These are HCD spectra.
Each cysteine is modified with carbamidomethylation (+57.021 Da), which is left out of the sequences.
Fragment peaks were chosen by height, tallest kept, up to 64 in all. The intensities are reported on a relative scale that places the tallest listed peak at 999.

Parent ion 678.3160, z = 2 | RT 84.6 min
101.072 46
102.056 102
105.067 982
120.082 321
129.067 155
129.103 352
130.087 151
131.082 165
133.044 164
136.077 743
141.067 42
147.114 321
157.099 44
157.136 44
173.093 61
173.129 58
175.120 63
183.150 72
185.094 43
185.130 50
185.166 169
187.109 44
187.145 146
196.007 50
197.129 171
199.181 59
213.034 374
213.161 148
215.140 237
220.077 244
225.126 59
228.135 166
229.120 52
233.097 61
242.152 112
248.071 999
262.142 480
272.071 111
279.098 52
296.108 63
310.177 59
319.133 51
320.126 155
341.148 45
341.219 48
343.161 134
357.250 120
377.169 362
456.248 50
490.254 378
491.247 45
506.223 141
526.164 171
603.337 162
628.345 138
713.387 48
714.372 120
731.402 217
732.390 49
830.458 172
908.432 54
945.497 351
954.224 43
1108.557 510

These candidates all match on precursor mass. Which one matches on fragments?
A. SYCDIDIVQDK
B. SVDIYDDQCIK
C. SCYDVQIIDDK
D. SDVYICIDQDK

The answer is C. For the b and y ions, the match counts are 5 for A, 2 for B, 11 for C and 2 for D.

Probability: 99%
Fragment assignments:
248.071 → b(2)
136.077 → imm Y
1108.557 → y(9)
262.142 → y(2)
490.254 → y(4)
377.169 → y(3)
129.103 → y(1)-H2O
945.497 → y(8)
147.114 → y(1)
220.077 → a(2)
731.402 → y(6)
830.458 → y(7)
526.164 → b(4)
228.135 → int. VQ
133.044 → imm C(cam)
603.337 → y(5)
130.087 → y(1)-NH3
343.161 → int. DVQ
714.372 → y(6)-NH3
242.152 → int. QI
279.098 → int. YD
229.120 → int. ID
456.248 → int. DVQI
713.387 → y(6)-H2O
341.219 → int. VQI
101.072 → imm Q